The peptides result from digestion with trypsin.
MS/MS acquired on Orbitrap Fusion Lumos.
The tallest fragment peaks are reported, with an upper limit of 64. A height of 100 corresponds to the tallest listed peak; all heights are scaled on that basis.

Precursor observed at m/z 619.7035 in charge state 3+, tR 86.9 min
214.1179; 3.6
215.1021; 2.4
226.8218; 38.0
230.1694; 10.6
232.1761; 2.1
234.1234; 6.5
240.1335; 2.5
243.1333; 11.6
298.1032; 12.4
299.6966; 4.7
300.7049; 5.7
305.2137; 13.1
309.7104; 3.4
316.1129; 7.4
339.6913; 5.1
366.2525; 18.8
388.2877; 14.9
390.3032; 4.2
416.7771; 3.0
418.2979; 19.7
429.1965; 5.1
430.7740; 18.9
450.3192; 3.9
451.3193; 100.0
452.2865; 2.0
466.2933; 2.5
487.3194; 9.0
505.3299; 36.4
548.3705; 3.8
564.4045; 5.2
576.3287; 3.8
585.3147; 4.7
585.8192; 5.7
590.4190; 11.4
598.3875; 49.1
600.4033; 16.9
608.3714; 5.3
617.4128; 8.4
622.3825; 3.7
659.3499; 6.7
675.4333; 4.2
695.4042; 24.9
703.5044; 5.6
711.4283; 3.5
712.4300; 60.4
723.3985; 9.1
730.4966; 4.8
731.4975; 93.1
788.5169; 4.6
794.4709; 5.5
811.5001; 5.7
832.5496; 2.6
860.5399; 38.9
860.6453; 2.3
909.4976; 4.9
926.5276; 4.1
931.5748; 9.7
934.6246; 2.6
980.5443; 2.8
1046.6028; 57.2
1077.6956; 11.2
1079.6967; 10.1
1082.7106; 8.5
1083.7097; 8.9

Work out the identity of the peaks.
- y1 +K(tmtpro), 451.3193
- y2 +F, 598.3875
- y2^2, 299.6966
- y3 +N, 712.4300
- y4 +V, 811.5001
- y5 +D, 926.5276
- b1 +(tmtpro)-L, 418.2979
- b2 +S, 505.3299
- b4 +LL, 731.4975
- b5 +E, 860.5399
- b6 +A, 931.5748
- b7 +D, 1046.6028
- y3-17, 695.4042
- y4-17, 794.4709
- y5-17, 909.4976
- y6-17, 980.5443
- b2-18, 487.3194
- b3-18, 600.4033
- a1, 390.3032
- a3, 590.4190
- a4, 703.5044
- a5, 832.5496
- VN internal, 214.1179
- DV internal, 215.1021
- LE internal, 243.1333
- EAD-18 internal, 298.1032
- EAD internal, 316.1129
- LEAD internal, 429.1965
- whole tag, 305.2137

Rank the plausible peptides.
(tmtpro)-LSLLEADVNFK(tmtpro)
ID confidence: firm
Alternative assignments: none

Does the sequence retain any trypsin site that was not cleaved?
Missed sites: 0.

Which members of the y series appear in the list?
y1, y2, y3, y4 and y5.

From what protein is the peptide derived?
Signal recognition particle protein (srp54, Q6ML93), residues 43 to 53.

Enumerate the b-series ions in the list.
b1, b2, b4, b5, b6 and b7.